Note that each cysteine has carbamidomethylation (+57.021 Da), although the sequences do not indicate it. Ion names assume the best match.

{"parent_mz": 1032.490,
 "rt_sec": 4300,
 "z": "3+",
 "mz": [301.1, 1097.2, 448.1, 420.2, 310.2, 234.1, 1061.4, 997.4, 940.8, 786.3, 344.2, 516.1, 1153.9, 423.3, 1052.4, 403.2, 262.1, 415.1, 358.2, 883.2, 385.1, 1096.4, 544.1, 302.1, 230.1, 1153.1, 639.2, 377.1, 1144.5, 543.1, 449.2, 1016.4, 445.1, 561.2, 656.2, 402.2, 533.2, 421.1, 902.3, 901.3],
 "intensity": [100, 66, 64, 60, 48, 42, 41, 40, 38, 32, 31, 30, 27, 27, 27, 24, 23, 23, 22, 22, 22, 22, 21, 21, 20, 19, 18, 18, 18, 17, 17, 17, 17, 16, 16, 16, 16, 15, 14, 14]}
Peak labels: 310.2 [y2] | 423.3 [y3] | 639.2 [y5] | 786.3 [y6] | 901.3 [y7] | 1016.4 [y8] | 1144.5 [y9] | 883.2 [y14++] | 940.8 [y15++] | 997.4 [y16++] | 1061.4 [y17++] | 1096.4 [y18++] | 1153.1 [y19++] | 301.1 [b3] | 448.1 [b4] | 561.2 [b5] | 544.1 [b5-NH3] | 420.2 [a4] | 449.2 [b4 isotope]
Proposed peptide: ADNFLDDLAQIDELIQHQDDFSELYK (prob. 0.99)
PTMs: none; Elemental formula: C137H203N33O49; Share of listed intensity explained: 56%; Bond coverage: 16 of 25; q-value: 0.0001; Stretches of unproven order: A1-N3, E13-H17, S22-E23, Y25-K26

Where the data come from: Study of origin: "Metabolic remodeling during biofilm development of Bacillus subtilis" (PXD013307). Species sampled: Bacillus subtilis subsp. subtilis NCIB 3610 = ATCC 6051 = DSM 10. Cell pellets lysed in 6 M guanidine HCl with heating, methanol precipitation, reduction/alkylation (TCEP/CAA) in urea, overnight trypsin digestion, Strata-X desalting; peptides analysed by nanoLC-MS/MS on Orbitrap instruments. Peptides were generated by digestion with trypsin. The technique used to fragment the peptides was HCD. The fragment scans are low resolution (about ±0.5 m/z).